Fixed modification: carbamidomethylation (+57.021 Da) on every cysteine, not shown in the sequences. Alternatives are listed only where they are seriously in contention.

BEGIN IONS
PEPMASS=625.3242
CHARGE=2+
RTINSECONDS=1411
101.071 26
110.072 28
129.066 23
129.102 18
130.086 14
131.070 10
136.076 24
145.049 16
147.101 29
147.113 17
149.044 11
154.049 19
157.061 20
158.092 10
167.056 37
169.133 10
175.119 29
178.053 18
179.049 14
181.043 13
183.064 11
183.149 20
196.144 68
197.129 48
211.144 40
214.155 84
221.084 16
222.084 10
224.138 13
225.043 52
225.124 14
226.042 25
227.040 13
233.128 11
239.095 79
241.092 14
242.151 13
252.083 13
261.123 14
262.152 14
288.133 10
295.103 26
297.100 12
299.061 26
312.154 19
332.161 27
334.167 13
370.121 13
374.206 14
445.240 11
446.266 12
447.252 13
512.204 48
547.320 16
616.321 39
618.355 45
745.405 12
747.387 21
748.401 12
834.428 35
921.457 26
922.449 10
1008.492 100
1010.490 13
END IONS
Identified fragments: 175.119 (y1 +R); 262.152 (y2 +S); 446.266 (y4 +AL); 547.320 (y5 +T); 618.355 (y6 +A); 747.387 (y7 +E); 374.206 (y7 2+); 834.428 (y8 +S); 921.457 (y9 +S); 1008.492 (y10 +S); 242.151 (b2 +QI); 158.092 (y1-NH3); 224.138 (b2-H2O); 225.124 (b2-NH3); 312.154 (b3-NH3); 101.071 (a1); 214.155 (a2); 616.321 (precursor-H2O 2+)
Proposed peptide: QISSSEATALSR (99%)
Chemical formula: C50H88N16O21
Residues the ladder does not order: Q1-I2, A9-L10

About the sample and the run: The sample is from Chlamydomonas reinhardtii. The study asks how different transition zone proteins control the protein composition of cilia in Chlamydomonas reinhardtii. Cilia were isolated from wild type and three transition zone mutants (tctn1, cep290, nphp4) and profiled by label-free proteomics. Recorded for this sample: strain: 21gr (CC-1690, mt+); genotype: wild type; material: cilia. Digestion: trypsin. Setup: Q Exactive HF, HCD.